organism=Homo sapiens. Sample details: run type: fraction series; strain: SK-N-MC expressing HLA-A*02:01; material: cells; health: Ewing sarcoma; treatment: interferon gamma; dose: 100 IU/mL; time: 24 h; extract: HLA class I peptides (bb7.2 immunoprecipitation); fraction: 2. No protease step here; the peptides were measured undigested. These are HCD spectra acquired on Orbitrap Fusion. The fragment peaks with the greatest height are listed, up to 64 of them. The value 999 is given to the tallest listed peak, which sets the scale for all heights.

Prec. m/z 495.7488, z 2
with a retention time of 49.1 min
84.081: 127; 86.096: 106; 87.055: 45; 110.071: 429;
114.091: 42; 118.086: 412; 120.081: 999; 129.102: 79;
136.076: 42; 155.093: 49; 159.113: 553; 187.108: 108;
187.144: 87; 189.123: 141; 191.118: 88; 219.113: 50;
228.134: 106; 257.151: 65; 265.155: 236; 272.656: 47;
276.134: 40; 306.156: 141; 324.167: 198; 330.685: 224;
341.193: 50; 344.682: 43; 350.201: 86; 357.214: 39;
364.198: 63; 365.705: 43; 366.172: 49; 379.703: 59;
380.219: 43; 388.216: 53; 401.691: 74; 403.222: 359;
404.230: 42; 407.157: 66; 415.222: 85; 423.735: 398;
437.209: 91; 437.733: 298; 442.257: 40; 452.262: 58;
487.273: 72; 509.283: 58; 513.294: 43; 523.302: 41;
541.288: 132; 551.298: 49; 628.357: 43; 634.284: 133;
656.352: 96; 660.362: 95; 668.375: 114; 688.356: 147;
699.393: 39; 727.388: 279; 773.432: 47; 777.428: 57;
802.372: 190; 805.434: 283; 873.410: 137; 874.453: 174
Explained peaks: 118.09 [y1]; 136.08 [immonium Y]; 189.12 [y2]; 228.13 [b2]; 357.21 [y4]; 634.28 [b5]; 802.37 [b7]; 873.41 [b8]
Putative peptide: VQYQDPAAV
P(correct): 90%
Modifications: none
Precursor mass error: +1.2 ppm
Intensity explained: 14%
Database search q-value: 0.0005
Species: Homo sapiens
Order not shown by the fragments: V1-Q2, Y3-D5, P6-A7
Probably mixed in: SVHKGFAFV, 2+, precursor 496.27. Ions: 187.11 [b2]; 265.16 [y2]; 324.17 [b3]; 452.26 [b4]; 509.28 [b5]; 656.35 [b6]; 668.38 [y6]; 727.39 [b7]; 805.43 [y7]; 874.45 [b8]